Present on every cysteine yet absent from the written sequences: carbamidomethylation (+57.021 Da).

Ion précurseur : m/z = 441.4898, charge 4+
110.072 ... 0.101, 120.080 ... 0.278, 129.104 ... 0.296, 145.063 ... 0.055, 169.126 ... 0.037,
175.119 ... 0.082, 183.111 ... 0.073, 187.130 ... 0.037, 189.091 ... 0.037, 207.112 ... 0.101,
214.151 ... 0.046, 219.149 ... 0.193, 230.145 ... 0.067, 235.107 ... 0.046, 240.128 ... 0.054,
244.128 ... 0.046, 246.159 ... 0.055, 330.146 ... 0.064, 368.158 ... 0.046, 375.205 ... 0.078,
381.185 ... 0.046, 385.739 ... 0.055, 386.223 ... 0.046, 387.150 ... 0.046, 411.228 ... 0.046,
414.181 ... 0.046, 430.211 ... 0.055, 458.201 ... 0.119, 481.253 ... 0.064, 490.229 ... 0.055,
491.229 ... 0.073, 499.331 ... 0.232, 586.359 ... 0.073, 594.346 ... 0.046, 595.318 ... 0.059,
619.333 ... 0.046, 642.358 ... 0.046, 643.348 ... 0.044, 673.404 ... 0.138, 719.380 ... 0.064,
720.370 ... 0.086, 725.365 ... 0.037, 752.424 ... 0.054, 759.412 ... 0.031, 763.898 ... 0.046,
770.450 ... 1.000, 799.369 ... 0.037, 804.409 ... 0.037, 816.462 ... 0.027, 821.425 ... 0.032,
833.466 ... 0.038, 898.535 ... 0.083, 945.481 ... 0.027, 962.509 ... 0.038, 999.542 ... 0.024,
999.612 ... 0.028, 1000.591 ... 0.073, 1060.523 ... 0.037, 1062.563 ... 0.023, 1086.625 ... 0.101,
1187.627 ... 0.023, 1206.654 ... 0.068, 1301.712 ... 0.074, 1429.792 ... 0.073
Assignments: 120.080 -> imm. F, 175.119 -> y1, 207.112 -> int. FS-CO, 219.149 -> a2, 235.107 -> int. FS, 499.331 -> y4, 586.359 -> y5, 594.346 -> y11^2, 642.358 -> y12-H2O^2, 673.404 -> y6, 770.450 -> y7, 898.535 -> y8, 999.612 -> y9, 1086.625 -> y10, 1301.712 -> y12, 1429.792 -> y14
Peptide: VFSGANTSTKPSSPVKR
ID confidence: 99%
PTMs: none; Theoretical neutral mass: 1761.9373 Da; Share of listed intensity explained: 49%; Bonds covered: 11 of 16; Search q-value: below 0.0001; Protein match: Mucin-5AC isoform X1 (LOC109073807, A0A8C1L3K0); Residues: 126-142; Protein's organism: Cyprinus carpio; Order not fixed by the main ion series: V1-S3, G4-A5, P14-K16

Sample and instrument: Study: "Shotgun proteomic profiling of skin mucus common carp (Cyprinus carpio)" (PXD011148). Taxonomy: Cyprinus carpio. Sample details: material: skin mucus; treatment: Ichthyophthirius multifiliis exposure by cohabitation; time: 9 days post-exposure; group: exposed 9 days. Digestion enzyme: trypsin. Instrument: TripleTOF 5600.